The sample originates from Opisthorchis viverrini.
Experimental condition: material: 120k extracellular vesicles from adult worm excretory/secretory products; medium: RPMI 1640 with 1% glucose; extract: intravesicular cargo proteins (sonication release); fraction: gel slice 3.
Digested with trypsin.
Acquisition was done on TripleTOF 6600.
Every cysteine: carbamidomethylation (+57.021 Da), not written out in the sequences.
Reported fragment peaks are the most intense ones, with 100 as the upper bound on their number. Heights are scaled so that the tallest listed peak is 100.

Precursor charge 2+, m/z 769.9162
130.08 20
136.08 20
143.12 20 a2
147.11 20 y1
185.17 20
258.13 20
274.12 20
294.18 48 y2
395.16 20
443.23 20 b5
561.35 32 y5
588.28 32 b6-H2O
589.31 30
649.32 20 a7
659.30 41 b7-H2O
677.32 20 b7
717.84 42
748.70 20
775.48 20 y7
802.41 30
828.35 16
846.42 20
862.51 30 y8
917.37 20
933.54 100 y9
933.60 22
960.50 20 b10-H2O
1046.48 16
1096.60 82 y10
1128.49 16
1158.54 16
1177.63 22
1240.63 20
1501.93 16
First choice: GLNSAYASTIPAVFK (confident)
Chemical formula: C71H111N17O21
Calculated monoisotopic mass: 1537.8140 Da
Mass error: +2.5 ppm
Intensity explained: 54%
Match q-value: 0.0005
Protein's organism: Opisthorchis viverrini